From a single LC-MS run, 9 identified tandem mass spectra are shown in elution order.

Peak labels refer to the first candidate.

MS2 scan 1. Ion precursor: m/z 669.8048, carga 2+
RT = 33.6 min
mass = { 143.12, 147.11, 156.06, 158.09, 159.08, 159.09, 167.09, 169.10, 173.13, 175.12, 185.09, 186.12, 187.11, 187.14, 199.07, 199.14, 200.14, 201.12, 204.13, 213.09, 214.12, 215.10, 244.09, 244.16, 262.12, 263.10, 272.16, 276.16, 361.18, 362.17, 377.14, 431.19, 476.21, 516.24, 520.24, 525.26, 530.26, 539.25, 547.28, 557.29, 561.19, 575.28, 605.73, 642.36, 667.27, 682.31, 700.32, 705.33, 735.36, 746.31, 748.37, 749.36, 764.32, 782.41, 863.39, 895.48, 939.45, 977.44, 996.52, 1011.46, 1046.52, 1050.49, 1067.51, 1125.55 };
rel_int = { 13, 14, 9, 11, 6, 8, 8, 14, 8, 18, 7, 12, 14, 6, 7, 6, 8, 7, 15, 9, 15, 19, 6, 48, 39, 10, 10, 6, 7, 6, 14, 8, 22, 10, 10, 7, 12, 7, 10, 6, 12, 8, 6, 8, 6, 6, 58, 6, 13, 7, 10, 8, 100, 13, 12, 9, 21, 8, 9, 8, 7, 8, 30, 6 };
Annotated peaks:
y7	764.32
y7-CH4SO	700.32
b4	476.21
b2	215.10
y2	204.13
y1	147.11
DFN internal	377.14
a2	187.11
y8	863.39
y2-H2O	186.12
PM[Oxidation]NSD internal	561.19
a5	547.28
y5	520.24
y9	977.44
b5	575.28
FNV internal	361.18
y7-H2O	746.31
y6	667.27
b3	362.17
Proposed peptide: VDFNVPM[Oxidation]NSDGK (99%)

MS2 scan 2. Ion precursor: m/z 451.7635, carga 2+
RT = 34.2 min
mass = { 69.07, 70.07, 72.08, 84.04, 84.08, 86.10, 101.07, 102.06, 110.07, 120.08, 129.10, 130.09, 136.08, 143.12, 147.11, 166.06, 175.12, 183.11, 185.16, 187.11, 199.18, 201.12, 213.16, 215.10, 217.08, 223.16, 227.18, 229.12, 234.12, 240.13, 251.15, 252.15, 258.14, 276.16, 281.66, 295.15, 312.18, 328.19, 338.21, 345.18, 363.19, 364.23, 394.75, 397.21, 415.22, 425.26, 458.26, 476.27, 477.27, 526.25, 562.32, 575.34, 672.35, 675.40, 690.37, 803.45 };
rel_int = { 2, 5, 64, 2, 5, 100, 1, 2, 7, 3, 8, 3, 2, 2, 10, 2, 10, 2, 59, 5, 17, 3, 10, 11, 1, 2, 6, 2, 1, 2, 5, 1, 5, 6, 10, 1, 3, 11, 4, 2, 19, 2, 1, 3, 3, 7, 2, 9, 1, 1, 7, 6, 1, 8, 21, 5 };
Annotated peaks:
immonium L/I	86.10
immonium V	72.08
a2	185.16
y6	690.37
y3	363.19
DV internal	215.10
b3	328.19
b2	213.16
y1	147.11
y4	476.27
y1-H2O	129.10
y5	575.34
y2	276.16
y2-H2O	258.14
DV-CO internal	187.11
y7	803.45
immonium K-NH3	84.08
LS internal	201.12
y1-NH3	130.09
DVLS internal	415.22
ID internal	229.12
LS-H2O internal	183.11
immonium E-H2O	84.04
immonium E	102.06
y4-H2O	458.26
y3-H2O	345.18
SE internal	217.08
y6-H2O	672.35
Proposed peptide: VIDVLSEK (99%)

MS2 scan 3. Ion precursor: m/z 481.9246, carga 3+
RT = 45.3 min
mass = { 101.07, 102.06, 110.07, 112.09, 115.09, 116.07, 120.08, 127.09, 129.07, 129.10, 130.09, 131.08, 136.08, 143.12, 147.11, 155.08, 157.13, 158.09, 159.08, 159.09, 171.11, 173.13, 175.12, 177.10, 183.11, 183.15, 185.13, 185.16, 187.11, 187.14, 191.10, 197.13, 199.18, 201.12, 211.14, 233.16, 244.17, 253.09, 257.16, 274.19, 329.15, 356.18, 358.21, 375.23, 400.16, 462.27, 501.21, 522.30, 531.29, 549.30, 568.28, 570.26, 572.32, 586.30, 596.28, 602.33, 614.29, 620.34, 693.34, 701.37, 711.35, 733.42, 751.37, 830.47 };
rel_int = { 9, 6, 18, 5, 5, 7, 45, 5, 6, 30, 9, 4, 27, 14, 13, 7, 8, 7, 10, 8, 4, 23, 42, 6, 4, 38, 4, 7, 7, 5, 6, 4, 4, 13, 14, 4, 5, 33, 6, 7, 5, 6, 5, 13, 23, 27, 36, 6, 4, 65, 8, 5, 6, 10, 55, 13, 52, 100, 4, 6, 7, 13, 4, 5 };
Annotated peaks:
y6	620.34
y5	549.30
b5-H2O	596.28
b5	614.29
immonium F	120.08
y1	175.12
LP-CO internal	183.15
b4	501.21
b2	253.09
y4	462.27
TV-CO internal	173.13
b3	400.16
immonium H	110.07
LP internal	211.14
y7	733.42
TV internal	201.12
y6-H2O	602.33
y3	375.23
a5	586.30
AS internal	159.08
IA-CO internal	157.13
y1-NH3	158.09
y2	274.19
b6	711.35
y2-NH3	257.16
b6^2	356.18
y8	830.47
y3-NH3	358.21
immonium R-NH3	112.09
IA internal	185.13
b6-H2O	693.34
AS-CO internal	131.08
y5-H2O	531.29
TV-H2O internal	183.11
Proposed peptide: DHFTLPIASSTVR (99%)

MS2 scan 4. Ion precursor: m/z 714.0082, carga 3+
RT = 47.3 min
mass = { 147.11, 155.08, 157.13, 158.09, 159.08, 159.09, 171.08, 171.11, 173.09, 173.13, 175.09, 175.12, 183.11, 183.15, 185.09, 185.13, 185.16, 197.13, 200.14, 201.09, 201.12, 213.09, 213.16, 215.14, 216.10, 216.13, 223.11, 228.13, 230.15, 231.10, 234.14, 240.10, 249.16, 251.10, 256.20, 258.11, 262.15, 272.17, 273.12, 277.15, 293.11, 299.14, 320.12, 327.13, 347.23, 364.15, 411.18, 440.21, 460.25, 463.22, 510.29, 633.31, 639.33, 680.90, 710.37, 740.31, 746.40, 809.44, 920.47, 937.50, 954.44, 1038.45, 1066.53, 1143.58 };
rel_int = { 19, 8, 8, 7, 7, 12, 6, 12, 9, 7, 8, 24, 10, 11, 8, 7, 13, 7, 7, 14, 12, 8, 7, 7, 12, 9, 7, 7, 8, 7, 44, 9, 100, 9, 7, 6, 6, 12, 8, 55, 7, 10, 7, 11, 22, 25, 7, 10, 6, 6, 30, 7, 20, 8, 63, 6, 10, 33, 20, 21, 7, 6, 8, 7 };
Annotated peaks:
a2	249.16
y6	710.37
b2	277.15
y2	234.14
y7	809.44
y4	510.29
AEY internal	364.15
y3	347.23
y8	937.50
y8-NH3	920.47
y5	639.33
y1	147.11
AE internal	201.09
VA internal	171.11
NT internal	216.10
IS internal	201.12
YY internal	327.13
YY-CO internal	299.14
b3	440.21
IS-H2O internal	183.11
y2-H2O	216.13
AE-CO internal	173.09
YS internal	251.10
EQ-H2O internal	240.10
y9	1066.53
TGN internal	273.12
TE-H2O internal	213.09
EY internal	293.11
TG internal	159.08
IS-CO internal	173.13
YS-CO internal	223.11
QV-CO internal	200.14
QV internal	228.13
TE internal	231.10
VAEY internal	463.22
y8-H2O^2	460.25
EQ internal	258.11
Proposed peptide: IYYSSSTGNTEQVAEYISK (99%)

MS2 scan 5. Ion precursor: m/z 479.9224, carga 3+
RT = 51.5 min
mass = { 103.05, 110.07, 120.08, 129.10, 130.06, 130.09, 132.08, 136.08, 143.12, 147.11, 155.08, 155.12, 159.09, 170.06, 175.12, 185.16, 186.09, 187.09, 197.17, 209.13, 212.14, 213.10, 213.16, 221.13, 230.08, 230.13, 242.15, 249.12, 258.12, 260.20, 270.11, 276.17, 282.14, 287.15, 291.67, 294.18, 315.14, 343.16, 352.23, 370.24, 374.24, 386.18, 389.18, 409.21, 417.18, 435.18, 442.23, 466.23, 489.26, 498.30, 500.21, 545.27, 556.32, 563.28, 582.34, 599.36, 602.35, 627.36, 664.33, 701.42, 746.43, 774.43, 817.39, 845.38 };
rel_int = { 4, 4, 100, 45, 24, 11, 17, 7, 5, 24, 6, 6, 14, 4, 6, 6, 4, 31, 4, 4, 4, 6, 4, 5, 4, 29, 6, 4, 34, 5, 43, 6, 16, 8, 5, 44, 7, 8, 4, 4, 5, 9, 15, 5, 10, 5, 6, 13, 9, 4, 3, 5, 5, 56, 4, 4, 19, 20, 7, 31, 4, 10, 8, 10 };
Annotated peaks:
immonium F	120.08
y5	563.28
y1-H2O	129.10
y2	294.18
PGD internal	270.11
WA internal	258.12
WA-CO internal	230.13
y1	147.11
b5	627.36
y5^2	282.14
immonium W	159.09
y4	466.23
y1-NH3	130.09
PGDF internal	417.18
b6	774.43
QWA internal	386.18
QW-CO internal	287.15
y6	664.33
QW internal	315.14
y2-H2O	276.17
IQ internal	242.15
PG internal	155.08
b4	556.32
y3	409.21
y5-H2O	545.27
FT-CO internal	221.13
a5	599.36
b3-H2O	352.23
b3	370.24
FT internal	249.12
a6	746.43
Proposed peptide: KIQWAFTPGDFK (99%)

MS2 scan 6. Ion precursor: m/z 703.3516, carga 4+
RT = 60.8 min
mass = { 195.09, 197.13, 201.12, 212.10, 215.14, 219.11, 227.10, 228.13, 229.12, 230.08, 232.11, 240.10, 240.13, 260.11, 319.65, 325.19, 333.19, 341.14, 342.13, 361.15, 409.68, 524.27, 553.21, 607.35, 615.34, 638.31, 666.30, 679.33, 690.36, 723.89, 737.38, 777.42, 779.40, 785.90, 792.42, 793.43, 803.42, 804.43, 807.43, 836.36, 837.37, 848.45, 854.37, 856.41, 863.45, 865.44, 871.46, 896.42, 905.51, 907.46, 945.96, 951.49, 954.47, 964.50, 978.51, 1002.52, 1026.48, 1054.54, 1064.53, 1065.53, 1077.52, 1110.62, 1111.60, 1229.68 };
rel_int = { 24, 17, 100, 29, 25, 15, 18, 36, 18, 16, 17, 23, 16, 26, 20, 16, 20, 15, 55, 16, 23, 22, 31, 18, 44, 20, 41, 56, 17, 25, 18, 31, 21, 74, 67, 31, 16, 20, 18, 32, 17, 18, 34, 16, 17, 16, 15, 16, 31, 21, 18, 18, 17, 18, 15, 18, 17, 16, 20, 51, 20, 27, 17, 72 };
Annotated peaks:
y14^2	785.90
y11	1229.68
y7	792.42
y6	679.33
PED internal	342.13
y11^2	615.34
b6	666.30
b8	854.37
b8-H2O	836.36
b5	553.21
y8	905.51
b2	195.09
y14^3	524.27
y20-NH3^2	1064.53
a6	638.31
y13^2	737.38
PNL internal	325.19
Proposed peptide: GHGDWITSLATTPEDPNLLLSSSRDK (90%)

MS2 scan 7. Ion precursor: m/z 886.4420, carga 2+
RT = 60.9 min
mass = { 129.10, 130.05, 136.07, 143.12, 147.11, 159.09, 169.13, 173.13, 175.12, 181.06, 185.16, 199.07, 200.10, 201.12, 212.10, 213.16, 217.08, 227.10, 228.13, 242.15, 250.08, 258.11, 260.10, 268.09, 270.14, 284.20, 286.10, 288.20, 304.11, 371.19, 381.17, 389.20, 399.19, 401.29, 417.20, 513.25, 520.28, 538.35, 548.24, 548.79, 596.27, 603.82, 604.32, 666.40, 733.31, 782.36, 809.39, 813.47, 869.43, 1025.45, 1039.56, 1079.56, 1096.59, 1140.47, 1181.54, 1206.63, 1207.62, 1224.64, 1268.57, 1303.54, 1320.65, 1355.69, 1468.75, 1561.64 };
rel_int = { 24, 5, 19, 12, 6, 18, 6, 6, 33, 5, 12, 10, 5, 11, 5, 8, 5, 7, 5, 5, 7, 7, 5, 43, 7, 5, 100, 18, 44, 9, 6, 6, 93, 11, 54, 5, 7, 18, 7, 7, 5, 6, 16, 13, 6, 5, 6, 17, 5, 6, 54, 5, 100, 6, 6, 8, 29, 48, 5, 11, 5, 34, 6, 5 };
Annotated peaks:
b3-H2O	286.10
y9	1096.59
b4-H2O	399.19
b4	417.20
y8	1039.56
y10	1224.64
b3	304.11
y11	1355.69
y1	175.12
y10-NH3	1207.62
y4	538.35
y2	288.20
y6	813.47
y10-NH3^2	604.32
y5	666.40
SL internal	201.12
y3	401.29
b2-H2O	199.07
y10-H2O	1206.63
b5	548.24
y9^2	548.79
PE internal	227.10
y8^2	520.28
a4	389.20
y10-H2O^2	603.82
SL-CO internal	173.13
b7	733.31
y12	1468.75
y9-NH3	1079.56
b1	130.05
MQ internal	260.10
b2	217.08
Proposed peptide: [Acetyl]-SSSLMQGPEFQHILR (99%)

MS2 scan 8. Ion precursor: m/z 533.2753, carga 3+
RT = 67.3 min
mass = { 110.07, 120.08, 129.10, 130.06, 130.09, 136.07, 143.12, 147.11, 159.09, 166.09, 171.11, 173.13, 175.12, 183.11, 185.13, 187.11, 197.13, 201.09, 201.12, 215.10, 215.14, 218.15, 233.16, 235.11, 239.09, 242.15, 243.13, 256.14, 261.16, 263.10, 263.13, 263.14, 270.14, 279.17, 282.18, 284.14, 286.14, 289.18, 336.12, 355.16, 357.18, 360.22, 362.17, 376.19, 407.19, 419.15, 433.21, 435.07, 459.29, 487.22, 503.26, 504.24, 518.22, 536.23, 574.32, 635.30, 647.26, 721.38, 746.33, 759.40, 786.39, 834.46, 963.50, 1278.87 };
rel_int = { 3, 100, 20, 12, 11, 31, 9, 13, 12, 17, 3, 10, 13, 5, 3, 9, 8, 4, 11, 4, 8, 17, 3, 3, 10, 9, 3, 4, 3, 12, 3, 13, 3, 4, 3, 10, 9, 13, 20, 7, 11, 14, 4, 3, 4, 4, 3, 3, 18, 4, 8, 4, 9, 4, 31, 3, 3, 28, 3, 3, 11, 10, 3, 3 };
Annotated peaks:
immonium F	120.08
immonium Y	136.07
y6	574.32
y7	721.38
y1-H2O	129.10
b3	336.12
y5	459.29
y2	218.15
y4	360.22
y3	289.18
y1	147.11
FD internal	263.10
y1-NH3	130.09
DVAA internal	357.18
y2-NH3	201.12
y8	834.46
VAA internal	242.15
DV-CO internal	187.11
DVA internal	286.14
b5-H2O	518.22
VA-CO internal	143.12
EL-CO internal	215.14
b5	536.23
FDV internal	362.17
DV internal	215.10
LF-CO internal	233.16
FDVA internal	433.21
LFD internal	376.19
EL internal	243.13
FD-CO internal	235.11
LF internal	261.16
VA internal	171.11
y9	963.50
b6	635.30
b7-H2O	746.33
Proposed peptide: YGDVTVELFDVAAAK (99%)

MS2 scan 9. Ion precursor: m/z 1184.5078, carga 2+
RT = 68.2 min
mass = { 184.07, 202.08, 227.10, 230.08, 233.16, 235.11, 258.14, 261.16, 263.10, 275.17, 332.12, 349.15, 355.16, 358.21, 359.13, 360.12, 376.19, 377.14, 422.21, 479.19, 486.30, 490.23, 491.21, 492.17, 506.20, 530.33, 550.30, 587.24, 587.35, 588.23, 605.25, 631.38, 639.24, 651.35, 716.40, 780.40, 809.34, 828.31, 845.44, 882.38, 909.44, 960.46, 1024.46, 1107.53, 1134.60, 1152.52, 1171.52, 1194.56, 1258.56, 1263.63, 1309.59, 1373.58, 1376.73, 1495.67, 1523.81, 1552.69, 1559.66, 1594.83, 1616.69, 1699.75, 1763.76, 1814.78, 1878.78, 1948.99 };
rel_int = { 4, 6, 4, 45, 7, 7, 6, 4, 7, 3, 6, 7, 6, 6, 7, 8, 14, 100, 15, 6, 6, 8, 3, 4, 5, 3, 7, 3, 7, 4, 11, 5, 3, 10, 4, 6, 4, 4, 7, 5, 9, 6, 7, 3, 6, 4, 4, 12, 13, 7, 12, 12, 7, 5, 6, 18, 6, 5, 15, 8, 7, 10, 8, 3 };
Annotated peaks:
b3	377.14
b2	230.08
y13-CH4SO	1552.69
y13	1616.69
y3	422.21
DFI internal	376.19
y10	1258.56
y11-CH4SO	1309.59
y11	1373.58
y10-CH4SO	1194.56
b5	605.25
y5	651.35
y15-CH4SO	1814.78
y7	909.44
y15	1878.78
y14-CH4SO	1699.75
b4	490.23
b3-NH3	360.12
DF internal	263.10
a3	349.15
y8	1024.46
y5-CH4SO	587.35
b3-H2O	359.13
y14	1763.76
SF internal	235.11
y4	550.30
FI-CO internal	233.16
y12	1559.66
y8-CH4SO	960.46
a2	202.08
y6	780.40
y3-CH4SO	358.21
y2-NH3	258.14
y4-CH4SO	486.30
y12-CH4SO	1495.67
y14^2	882.38
DFGW internal	506.20
FI internal	261.16
b5-NH3	588.23
y9	1171.52
b7	809.34
y6-CH4SO	716.40
DFID internal	491.21
b5-H2O	587.24
y9-CH4SO	1107.53
y2	275.17
Proposed peptide: NDFIDFGWDSFDEETKM[Oxidation]QK (99%)
Probably co-isolated: QGM[Oxidation]SPEQAFLESSESITGNIVK/2 at m/z 1184.57, with y5 530.33, y6 631.38, y11 1134.60, y12 1263.63, y13 1376.73, y15 1594.83, y18 1948.99

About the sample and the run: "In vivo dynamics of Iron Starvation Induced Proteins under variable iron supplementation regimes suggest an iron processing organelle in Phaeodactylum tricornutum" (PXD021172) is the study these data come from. The biological source of the sample is Phaeodactylum tricornutum. enzyme=trypsin. Source instrument: Q Exactive Plus.